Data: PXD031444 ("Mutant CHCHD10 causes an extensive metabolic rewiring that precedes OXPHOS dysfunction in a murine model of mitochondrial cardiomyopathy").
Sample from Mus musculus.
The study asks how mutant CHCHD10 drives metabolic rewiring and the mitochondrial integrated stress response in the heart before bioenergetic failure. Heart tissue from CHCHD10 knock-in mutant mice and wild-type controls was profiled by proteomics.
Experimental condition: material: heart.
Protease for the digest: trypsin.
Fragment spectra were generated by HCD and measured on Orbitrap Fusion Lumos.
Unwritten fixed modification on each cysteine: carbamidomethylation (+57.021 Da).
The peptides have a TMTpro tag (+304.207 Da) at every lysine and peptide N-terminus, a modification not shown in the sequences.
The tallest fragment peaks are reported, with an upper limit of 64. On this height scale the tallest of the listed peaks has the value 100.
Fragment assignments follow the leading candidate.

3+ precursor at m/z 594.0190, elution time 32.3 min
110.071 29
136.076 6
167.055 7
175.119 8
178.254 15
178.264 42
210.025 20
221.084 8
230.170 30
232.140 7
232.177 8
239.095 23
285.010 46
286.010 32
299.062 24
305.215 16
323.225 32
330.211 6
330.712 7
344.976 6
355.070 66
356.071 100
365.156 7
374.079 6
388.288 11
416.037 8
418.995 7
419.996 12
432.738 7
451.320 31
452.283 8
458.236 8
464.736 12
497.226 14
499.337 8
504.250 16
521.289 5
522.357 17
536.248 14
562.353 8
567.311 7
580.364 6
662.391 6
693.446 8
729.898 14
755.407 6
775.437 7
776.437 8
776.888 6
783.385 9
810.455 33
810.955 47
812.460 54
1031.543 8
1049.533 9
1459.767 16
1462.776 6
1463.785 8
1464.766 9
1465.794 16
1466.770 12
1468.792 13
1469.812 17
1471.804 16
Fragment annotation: y1 at 451.32; y4^2 at 499.34; b1 at 452.28; b2 at 567.31; b4 at 783.39; whole tag at 305.22
Ranking:
1. FDESGKGK 90%
Mods: only the fixed ones
Formula: C61[13C]21H133N13[15N]6O23
Cleavages seen: 4 of 7
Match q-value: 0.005
Observed mass: 1779.035 Da
Order not shown by the fragments: E3-S4, G5-G7